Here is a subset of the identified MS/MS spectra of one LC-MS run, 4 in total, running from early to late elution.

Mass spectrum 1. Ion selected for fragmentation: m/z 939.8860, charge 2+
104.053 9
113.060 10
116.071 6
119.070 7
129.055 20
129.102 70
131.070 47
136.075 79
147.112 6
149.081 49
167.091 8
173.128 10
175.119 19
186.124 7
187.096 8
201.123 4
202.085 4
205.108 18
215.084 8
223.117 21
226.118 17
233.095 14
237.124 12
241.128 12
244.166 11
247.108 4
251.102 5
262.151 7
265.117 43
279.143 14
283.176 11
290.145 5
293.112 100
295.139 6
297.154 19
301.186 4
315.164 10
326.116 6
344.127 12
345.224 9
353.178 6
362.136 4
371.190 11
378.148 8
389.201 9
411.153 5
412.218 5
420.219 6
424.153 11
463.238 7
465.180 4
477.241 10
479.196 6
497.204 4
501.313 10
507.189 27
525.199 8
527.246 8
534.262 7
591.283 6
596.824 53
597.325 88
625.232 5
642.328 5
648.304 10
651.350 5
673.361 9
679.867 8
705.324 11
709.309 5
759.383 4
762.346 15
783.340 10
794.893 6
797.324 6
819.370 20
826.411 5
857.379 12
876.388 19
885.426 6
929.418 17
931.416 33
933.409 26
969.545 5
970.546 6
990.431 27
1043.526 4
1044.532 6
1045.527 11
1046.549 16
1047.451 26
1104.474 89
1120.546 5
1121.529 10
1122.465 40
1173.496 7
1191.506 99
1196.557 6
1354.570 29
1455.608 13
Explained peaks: y1 at 175.119 | y2 at 262.151 | y4 at 420.219 | y5 at 477.241 | y6 at 534.262 | y7 at 591.283 | y8 at 648.304 | y9 at 705.324 | y10 at 762.346 | y11 at 819.370 | y12 at 876.388 | y13 at 933.409 | y14 at 990.431 | y15 at 1047.451 | y16 at 1104.474 | y17 at 1191.506 | y18 at 1354.570 | y19 at 1455.608 | b2 at 293.112 | b3 at 424.153 | b4 at 525.199 | y17-H2O at 1173.496 | b4-H2O at 507.189 | a2 at 265.117 | a4 at 497.204 | internal MT-H2O at 215.084 | internal MT at 233.095 | internal YS at 251.102 | internal EMT-H2O at 344.127 | internal EMT at 362.136 | immonium M at 104.053 | immonium Y at 136.075
Peptide candidates:
1. YEMTYSGGGGGGGGGGGGGTSR: secure, 99%
Molecular formula: C74H111N25O31S; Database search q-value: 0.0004; Organism: Mus musculus

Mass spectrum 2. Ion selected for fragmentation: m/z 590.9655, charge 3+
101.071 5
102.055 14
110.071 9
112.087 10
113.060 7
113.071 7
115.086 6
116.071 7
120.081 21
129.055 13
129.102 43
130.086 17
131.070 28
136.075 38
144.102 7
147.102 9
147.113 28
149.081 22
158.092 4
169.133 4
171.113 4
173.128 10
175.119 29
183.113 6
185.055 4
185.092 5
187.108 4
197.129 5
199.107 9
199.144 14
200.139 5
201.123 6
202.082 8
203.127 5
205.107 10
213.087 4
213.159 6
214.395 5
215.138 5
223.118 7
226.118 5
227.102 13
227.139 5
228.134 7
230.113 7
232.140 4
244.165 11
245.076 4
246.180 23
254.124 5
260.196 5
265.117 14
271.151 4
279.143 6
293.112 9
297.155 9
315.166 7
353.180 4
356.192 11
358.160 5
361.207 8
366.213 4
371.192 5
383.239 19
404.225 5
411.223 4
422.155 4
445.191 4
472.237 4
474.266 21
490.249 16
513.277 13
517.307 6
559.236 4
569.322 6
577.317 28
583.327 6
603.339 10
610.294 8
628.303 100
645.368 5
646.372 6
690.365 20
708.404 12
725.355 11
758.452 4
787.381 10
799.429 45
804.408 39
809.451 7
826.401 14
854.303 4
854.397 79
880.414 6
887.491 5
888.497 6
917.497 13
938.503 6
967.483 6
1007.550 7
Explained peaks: y1 at 147.113 | y2 at 246.180 | y3 at 361.207 | y4 at 490.249 | y5 at 603.339 | y6 at 690.365 | y7 at 804.408 | y8 at 917.497 | b2 at 271.151 | b4 at 513.277 | b5 at 628.303 | b6 at 725.355 | b7 at 854.397 | b8 at 967.483 | y1-H2O at 129.102 | y1-NH3 at 130.086 | y4-H2O at 472.237 | y7-NH3 at 787.381 | b2-NH3 at 254.124 | b5-H2O at 610.294 | a7 at 826.401 | internal INS-H2O at 297.155 | internal INS at 315.166 | internal IED at 358.160 | internal SIED at 445.191 | immonium E at 102.055 | immonium R-NH3 at 112.087
Peptide candidates:
1. NRIEDPEINSIEDVK: secure, 99%
Molecular formula: C74H123N21O29; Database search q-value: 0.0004; Organism: Mus musculus

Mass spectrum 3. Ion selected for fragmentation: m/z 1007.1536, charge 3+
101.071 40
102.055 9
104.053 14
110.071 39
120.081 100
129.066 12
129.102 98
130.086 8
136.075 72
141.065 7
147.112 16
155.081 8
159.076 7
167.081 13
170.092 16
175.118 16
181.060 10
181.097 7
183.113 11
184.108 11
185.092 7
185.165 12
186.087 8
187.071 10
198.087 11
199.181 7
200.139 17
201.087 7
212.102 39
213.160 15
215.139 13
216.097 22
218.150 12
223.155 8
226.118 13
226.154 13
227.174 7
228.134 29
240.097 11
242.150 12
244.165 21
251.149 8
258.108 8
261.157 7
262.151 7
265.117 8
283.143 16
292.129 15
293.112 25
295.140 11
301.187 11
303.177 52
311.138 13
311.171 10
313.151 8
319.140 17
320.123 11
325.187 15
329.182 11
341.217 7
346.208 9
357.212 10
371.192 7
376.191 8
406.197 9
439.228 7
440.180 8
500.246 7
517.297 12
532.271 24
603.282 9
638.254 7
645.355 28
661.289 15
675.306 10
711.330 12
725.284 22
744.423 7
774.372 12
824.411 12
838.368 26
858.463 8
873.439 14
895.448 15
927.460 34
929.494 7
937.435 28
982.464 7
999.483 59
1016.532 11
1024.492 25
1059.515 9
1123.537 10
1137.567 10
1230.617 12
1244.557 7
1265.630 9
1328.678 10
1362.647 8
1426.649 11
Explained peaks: y1 at 175.118 | y2 at 262.151 | y3 at 376.191 | y5 at 638.254 | y6 at 725.284 | y7 at 838.368 | y8 at 937.435 | y10 at 1123.537 | y13 at 1426.649 | b2 at 215.139 | b6 at 711.330 | b7 at 824.411 | b8 at 895.448 | b9 at 1024.492 | b10 at 1137.567 | b11 at 1265.630 | y6-CH4SO at 661.289 | y7-CH4SO at 774.372 | y8-CH4SO at 873.439 | y13-CH4SO at 1362.647 | immonium Q at 101.071 | immonium E at 102.055 | immonium M at 104.053 | immonium H at 110.071
Peptide candidates:
1. TLHETELAELQSQISDTSVVLSM[+15.9949]DNSR: secure, 99%
Molecular formula: C124H207N35O50S; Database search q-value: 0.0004; Organism: Mus musculus

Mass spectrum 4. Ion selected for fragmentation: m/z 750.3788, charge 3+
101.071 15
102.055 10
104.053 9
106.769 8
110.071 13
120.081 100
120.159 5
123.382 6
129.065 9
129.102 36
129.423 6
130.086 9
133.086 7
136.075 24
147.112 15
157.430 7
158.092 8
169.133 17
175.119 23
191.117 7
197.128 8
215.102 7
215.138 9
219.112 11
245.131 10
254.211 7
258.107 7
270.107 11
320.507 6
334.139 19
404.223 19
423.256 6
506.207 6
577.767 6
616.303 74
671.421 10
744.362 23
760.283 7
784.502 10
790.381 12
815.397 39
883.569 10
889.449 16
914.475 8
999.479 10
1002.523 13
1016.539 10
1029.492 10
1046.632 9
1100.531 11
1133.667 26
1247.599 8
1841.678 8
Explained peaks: y1 at 175.119 | y3 at 404.223 | y5 at 616.303 | y6 at 744.362 | y7 at 815.397 | y8 at 914.475 | y9 at 1029.492 | y10 at 1100.531 | y11 at 1247.599 | b2 at 245.131 | b7 at 790.381 | b8 at 889.449 | y1-NH3 at 158.092 | internal FA-CO at 191.117 | internal VD at 215.102 | internal FA at 219.112 | internal FAD at 334.139 | immonium Q at 101.071 | immonium M at 104.053 | immonium F at 120.081
Peptide candidates:
1. MLIAM[+15.9949]VDVIFADVAQPDQTR: probable, 95%
Molecular formula: C98H161N25O31S2; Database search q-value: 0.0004; Organism: Mus musculus

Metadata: Sample: Mus musculus. Recorded for this sample: strain: Fh1fl/fl cell line; material: cells; genotype: wild type (Fh1 floxed); time: 48 hours culture; extract: RIME immunoprecipitation, on-bead tryptic digest. Proteins were digested with trypsin. The fragmentation method was HCD, and the measurements were made on Q Exactive HF.